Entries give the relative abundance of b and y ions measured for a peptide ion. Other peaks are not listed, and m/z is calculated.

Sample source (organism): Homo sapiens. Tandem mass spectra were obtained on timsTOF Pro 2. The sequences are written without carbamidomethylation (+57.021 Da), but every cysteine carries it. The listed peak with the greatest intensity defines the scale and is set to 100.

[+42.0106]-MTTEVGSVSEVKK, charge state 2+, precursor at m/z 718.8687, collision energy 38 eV
275.106 60 = b2
503.319 60 = y4
505.196 52 = b4
590.351 53 = y5
604.265 27 = b5
661.286 54 = b6
689.419 29 = y6
776.451 32 = y7
833.473 100 = y8
932.541 65 = y9
1061.584 57 = y10
1162.631 37 = y11

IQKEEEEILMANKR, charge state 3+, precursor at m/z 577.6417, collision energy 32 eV
242.150 34 = b2
310.171 75 = y5^2+
366.713 72 = y6^2+
379.190 48 = b6^2+
417.257 100 = y3
423.255 57 = y7^2+
443.711 56 = b7^2+
488.294 94 = y4
499.287 26 = b4
500.253 59 = b8^2+
616.819 44 = y10^2+
619.334 79 = y5
681.340 79 = y11^2+
732.419 100 = y6
745.388 82 = y12^2+
757.373 56 = b6
809.417 62 = y13^2+
845.503 26 = y7
886.415 77 = b7
974.545 28 = y8
999.499 42 = b8
1103.588 10 = y9
1112.583 15 = b9
1361.673 23 = y11

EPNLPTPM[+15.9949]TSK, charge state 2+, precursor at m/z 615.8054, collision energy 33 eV
341.146 39 = b3
454.230 35 = b4
482.228 46 = y4
551.282 27 = b5
579.281 20 = y5
652.330 29 = b6
680.328 39 = y6
777.381 100 = y7
890.465 42 = y8
997.466 17 = b9

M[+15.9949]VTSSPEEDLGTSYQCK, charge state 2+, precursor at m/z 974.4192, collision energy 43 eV
348.159 100 = b3
522.223 50 = b5
748.318 84 = b7
786.345 87 = y6
843.367 73 = y7
1071.478 79 = y9
1105.472 77 = b10
1426.615 63 = y12

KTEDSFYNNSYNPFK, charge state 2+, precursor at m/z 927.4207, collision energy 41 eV
391.234 91 = y3
474.219 53 = b4
505.277 100 = y4
708.320 79 = b6
871.383 56 = b7
985.426 35 = b8
1099.469 15 = b9
1186.501 37 = b10
1293.590 74 = y10
1380.622 41 = y11
1463.607 42 = b12

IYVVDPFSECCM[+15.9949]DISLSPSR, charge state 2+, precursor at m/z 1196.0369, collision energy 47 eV
359.204 90 = y3
376.223 46 = b3
446.236 100 = y4
475.292 55 = b4
590.318 42 = b5
646.352 76 = y6
759.436 54 = y7
834.440 34 = b7
1050.514 22 = b9
1470.602 37 = y12

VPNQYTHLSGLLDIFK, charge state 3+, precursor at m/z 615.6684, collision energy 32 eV
294.181 71 = y2
374.734 14 = y6^2+
407.265 78 = y3
439.230 46 = b4
477.246 80 = b8^2+
522.292 54 = y4
571.832 100 = y10^2+
605.814 49 = b11^2+
703.341 39 = b6
719.870 93 = b13^2+
748.460 39 = y6
767.917 53 = y13^2+
776.412 43 = b14^2+
805.482 89 = y7
824.938 59 = y14^2+
840.400 62 = b7
873.465 52 = y15^2+
892.514 38 = y8
1005.598 42 = y9
1406.768 43 = y12

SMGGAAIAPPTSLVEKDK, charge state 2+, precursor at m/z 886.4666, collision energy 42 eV
475.197 64 = b6
588.281 49 = b7
659.318 76 = b8
731.430 18 = y6
756.371 48 = b9
818.462 51 = y7
1016.562 38 = y9
1113.615 100 = y10
1184.652 28 = y11
1297.736 61 = y12

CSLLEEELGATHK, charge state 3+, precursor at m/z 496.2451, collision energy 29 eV
284.172 54 = y2
313.685 59 = y6^2+
361.154 56 = b3
385.219 100 = y3
456.257 59 = y4
474.238 65 = b4
513.278 73 = y5
563.791 42 = y10^2+
603.281 61 = b5
626.362 47 = y6
663.849 47 = y12^2+
732.323 40 = b6
755.405 42 = y7
861.366 31 = b7
884.447 12 = y8
1013.490 43 = y9

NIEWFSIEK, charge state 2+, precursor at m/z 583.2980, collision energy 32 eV
276.155 35 = y2
357.177 24 = b3
389.239 31 = y3
476.271 49 = y4
543.256 35 = b4
623.340 87 = y5
809.419 62 = y6
938.462 100 = y7

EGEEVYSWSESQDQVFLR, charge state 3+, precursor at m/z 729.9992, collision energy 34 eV
288.203 44 = y2
316.114 64 = b3
435.271 50 = y3
496.762 44 = y8^2+
534.340 100 = y4
544.225 60 = b5
561.283 85 = y9^2+
604.799 54 = y10^2+
662.398 53 = y5
707.288 57 = b6
741.355 31 = y12^2+
777.425 69 = y6
794.320 42 = b7
822.886 83 = y13^2+
905.484 56 = y7
980.400 34 = b8
992.516 57 = y8
1121.559 31 = y9
1196.474 33 = b10
1208.591 61 = y10

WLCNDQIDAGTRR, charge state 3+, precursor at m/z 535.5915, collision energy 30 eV
280.667 46 = y5^2+
432.268 28 = y3
458.752 67 = y8^2+
516.265 29 = y9^2+
560.326 40 = y5
573.286 55 = y10^2+
653.302 76 = y11^2+
675.353 29 = y6
689.271 36 = b5
709.844 100 = y12^2+
715.828 36 = b12^2+